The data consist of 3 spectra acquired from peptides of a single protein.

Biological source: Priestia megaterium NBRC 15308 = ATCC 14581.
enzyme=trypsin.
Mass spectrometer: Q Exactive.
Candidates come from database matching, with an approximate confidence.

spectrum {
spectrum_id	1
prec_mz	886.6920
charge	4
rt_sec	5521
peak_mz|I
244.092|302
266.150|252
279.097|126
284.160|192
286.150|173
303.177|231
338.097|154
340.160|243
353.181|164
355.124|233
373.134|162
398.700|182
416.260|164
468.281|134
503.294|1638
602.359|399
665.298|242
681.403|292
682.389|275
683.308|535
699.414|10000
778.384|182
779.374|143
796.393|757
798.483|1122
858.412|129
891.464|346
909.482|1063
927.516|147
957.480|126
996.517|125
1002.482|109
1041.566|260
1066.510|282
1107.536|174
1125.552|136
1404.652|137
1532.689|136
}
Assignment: THTSQQLISEYDELTKEQLEENEVPVSLAGR [near certain]
Ions assigned: 303.177 is y3; 416.260 is y4; 503.294 is y5; 602.359 is y6; 699.414 is y7; 798.483 is y8; 927.516 is y9; 1041.566 is y10; 340.160 is b3; 683.308 is b6; 796.393 is b7; 398.700 is b7++; 909.482 is b8; 996.517 is b9; 1125.552 is b10; 1532.689 is b13; 1002.482 is b17++; 1066.510 is b18++; 286.150 is y3-NH3; 681.403 is y7-H2O; 682.389 is y7-NH3; 665.298 is b6-H2O; 778.384 is b7-H2O; 779.374 is b7-NH3; 891.464 is b8-H2O; 1107.536 is b10-H2O; 244.092 is internal-EN; 266.150 is internal-PVS-H2O; 279.097 is internal-YD; 284.160 is internal-PVS; 355.124 is internal-EEN-H2O; 373.134 is internal-EEN; 468.281 is internal-PVSLA

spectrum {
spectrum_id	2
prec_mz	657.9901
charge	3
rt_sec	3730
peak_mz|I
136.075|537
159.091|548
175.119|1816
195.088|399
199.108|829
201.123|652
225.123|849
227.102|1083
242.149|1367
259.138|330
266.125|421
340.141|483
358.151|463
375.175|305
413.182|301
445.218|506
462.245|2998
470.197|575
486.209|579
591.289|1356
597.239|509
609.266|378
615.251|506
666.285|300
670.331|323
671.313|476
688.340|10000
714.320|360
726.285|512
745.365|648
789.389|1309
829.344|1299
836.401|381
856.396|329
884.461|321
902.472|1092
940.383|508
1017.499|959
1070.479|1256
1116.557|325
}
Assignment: IQYGHQEVDLTPEWTR [near certain]
Ions assigned: 175.119 is y1; 462.245 is y3; 591.289 is y4; 688.340 is y5; 789.389 is y6; 902.472 is y7; 1017.499 is y8; 1116.557 is y9; 242.149 is b2; 856.396 is b7; 1070.479 is b9; 259.138 is y2-NH3; 445.218 is y3-NH3; 670.331 is y5-H2O; 671.313 is y5-NH3; 884.461 is y7-H2O; 225.123 is b2-NH3; 195.088 is internal-GH; 199.108 is internal-TP; 227.102 is internal-PE; 266.125 is internal-HQ; 358.151 is internal-YGH; 413.182 is internal-PEW; 486.209 is internal-QYGH; 136.075 is immonium Y; 159.091 is immonium W

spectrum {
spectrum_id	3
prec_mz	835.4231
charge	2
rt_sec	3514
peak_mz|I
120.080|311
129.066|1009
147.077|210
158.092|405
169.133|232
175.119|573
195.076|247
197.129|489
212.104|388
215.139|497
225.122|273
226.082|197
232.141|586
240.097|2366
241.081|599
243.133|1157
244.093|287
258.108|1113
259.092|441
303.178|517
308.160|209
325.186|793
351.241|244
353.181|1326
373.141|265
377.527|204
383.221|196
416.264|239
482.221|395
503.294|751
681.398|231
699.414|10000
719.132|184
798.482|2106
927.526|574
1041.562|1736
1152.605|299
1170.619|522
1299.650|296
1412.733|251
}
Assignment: EQLEENEVPVSLAGR [near certain]
Ions assigned: 175.119 is y1; 232.141 is y2; 303.178 is y3; 416.264 is y4; 503.294 is y5; 699.414 is y7; 798.482 is y8; 927.526 is y9; 1041.562 is y10; 1170.619 is y11; 1299.650 is y12; 1412.733 is y13; 258.108 is b2; 158.092 is y1-NH3; 681.398 is y7-H2O; 1152.605 is y11-H2O; 240.097 is b2-H2O; 241.081 is b2-NH3; 353.181 is b3-H2O; 482.221 is b4-H2O; 129.066 is internal-AG; 169.133 is internal-VP-CO; 197.129 is internal-VP; 215.139 is internal-LE-CO; 225.122 is internal-LE-H2O; 226.082 is internal-EN-H2O; 243.133 is internal-LE; 244.093 is internal-EN; 259.092 is internal-EE

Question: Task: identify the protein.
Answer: Lysine--tRNA ligase (lysS, A0A0B6AJP7).

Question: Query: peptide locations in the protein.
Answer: THTSQQLISEYDELTKEQLEENEVPVSLAGR (35-65), EQLEENEVPVSLAGR (51-65), IQYGHQEVDLTPEWTR (302-317).

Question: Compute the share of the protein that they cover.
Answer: They cover 10% of the protein, 47 of its 494 residues.